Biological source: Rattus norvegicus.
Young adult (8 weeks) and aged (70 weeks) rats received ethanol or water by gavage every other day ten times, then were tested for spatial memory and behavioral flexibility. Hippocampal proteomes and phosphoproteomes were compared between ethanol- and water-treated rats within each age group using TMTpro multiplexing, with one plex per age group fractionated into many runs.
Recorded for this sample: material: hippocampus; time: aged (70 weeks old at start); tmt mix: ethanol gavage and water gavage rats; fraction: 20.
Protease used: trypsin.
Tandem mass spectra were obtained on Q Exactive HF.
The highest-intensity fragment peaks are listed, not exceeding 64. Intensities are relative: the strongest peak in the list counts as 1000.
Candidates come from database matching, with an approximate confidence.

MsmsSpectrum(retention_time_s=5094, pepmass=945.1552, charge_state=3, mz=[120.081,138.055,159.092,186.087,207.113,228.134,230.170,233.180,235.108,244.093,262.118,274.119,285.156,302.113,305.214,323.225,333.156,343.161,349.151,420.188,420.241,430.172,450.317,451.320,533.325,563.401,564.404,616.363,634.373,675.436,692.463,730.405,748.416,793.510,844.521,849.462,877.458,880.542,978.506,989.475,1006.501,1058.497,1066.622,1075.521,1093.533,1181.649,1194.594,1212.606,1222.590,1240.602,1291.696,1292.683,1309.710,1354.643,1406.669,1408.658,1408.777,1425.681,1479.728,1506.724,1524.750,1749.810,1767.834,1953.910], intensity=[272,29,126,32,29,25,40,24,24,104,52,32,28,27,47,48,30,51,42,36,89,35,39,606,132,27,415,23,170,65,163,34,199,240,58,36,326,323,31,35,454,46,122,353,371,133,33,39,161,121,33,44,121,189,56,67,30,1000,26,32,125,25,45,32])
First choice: (+304.21)-DITNEESFNAVQDWSTQIK(+304.21)
Probability: 0.99
Competing matches: nothing close
Modifications: a TMTpro tag on the N-terminus and a TMTpro tag on K19
Precursor mass error: +0.4 ppm
Explained intensity: 94%
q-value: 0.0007
Peptide ends: one end was not made by the enzyme
Order taken from the database: none
Peaks accounted for:
  451.320 y1
  564.404 y2
  692.463 y3
  793.510 y4
  880.542 y5
  1066.622 y6
  1181.649 y7
  1309.710 y8
  1408.777 y9
  420.241 b1
  533.325 b2
  634.373 b3
  748.416 b4
  877.458 b5
  1006.501 b6
  1093.533 b7
  1240.602 b8
  1354.643 b9
  1425.681 b10
  1524.750 b11
  1767.834 b13
  1953.910 b14
  675.436 y3-NH3
  1291.696 y8-H2O
  1292.683 y8-NH3
  616.363 b3-H2O
  730.405 b4-H2O
  989.475 b6-NH3
  1075.521 b7-H2O
  1222.590 b8-H2O
  1408.658 b10-NH3
  1749.810 b13-H2O
  849.462 a5
  978.506 a6
  1212.606 a8
  186.087 int NA
  207.113 int SF-CO
  228.134 int VQ
  235.108 int SF
  244.093 int NE
  262.118 int FN
  274.119 int WS
  285.156 int NAV
  302.113 int DW
  333.156 int FNA
  343.161 int VQD
  349.151 int SFN
  420.188 int SFNA
  430.172 int QDW
  120.081 imm. F
  159.092 imm. W
  305.214 intact tag